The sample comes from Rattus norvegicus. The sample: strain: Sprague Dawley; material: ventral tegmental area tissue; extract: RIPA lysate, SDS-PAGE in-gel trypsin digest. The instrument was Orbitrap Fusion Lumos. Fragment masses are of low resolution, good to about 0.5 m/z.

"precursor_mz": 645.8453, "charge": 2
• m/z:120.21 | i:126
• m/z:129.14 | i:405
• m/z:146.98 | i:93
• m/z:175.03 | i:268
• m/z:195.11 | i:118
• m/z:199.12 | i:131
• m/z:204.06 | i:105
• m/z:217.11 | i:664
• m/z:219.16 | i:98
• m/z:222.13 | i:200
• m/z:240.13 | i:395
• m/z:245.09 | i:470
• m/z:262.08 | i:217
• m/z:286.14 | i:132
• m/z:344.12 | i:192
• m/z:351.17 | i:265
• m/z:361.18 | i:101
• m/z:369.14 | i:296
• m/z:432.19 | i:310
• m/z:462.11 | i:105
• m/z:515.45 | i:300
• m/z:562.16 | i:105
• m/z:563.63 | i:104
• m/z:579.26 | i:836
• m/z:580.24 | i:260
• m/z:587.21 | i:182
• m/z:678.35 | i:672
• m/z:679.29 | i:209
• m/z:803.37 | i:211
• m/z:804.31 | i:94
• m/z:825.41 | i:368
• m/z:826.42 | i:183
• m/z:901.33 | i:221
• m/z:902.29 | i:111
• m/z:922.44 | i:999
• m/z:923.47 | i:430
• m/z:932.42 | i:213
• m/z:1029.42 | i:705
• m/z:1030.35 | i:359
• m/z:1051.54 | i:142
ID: [-17.0265]-QKEPFVFASVR
Confidence: 99%
Modifications: ammonia loss on the N-terminus; Error: -0.6 ppm; Protein: Neurochondrin (Ncdn, O35095); Protein's organism: Rattus norvegicus; Stretches of unproven order: Q1-K2, S9-V10
Labelled peaks:
• m/z:120.21 | i:126 | id:?
• m/z:129.14 | i:405 | id:?
• m/z:146.98 | i:93 | id:?
• m/z:175.03 | i:268 | id:y1
• m/z:195.11 | i:118 | id:?
• m/z:199.12 | i:131 | id:?
• m/z:204.06 | i:105 | id:?
• m/z:217.11 | i:664 | id:?
• m/z:219.16 | i:98 | id:?
• m/z:222.13 | i:200 | id:b2-18
• m/z:240.13 | i:395 | id:b2
• m/z:245.09 | i:470 | id:?
• m/z:262.08 | i:217 | id:?
• m/z:286.14 | i:132 | id:?
• m/z:344.12 | i:192 | id:y3-17
• m/z:351.17 | i:265 | id:b3-18
• m/z:361.18 | i:101 | id:y3
• m/z:369.14 | i:296 | id:b3
• m/z:432.19 | i:310 | id:y4
• m/z:462.11 | i:105 | id:?
• m/z:515.45 | i:300 | id:?
• m/z:562.16 | i:105 | id:y5-17
• m/z:563.63 | i:104 | id:?
• m/z:579.26 | i:836 | id:y5
• m/z:580.24 | i:260 | id:y5 13C
• m/z:587.21 | i:182 | id:?
• m/z:678.35 | i:672 | id:y6
• m/z:679.29 | i:209 | id:y6 13C
• m/z:803.37 | i:211 | id:?
• m/z:804.31 | i:94 | id:?
• m/z:825.41 | i:368 | id:y7
• m/z:826.42 | i:183 | id:y7 13C
• m/z:901.33 | i:221 | id:?
• m/z:902.29 | i:111 | id:?
• m/z:922.44 | i:999 | id:y8
• m/z:923.47 | i:430 | id:y8 13C
• m/z:932.42 | i:213 | id:?
• m/z:1029.42 | i:705 | id:?
• m/z:1030.35 | i:359 | id:?
• m/z:1051.54 | i:142 | id:y9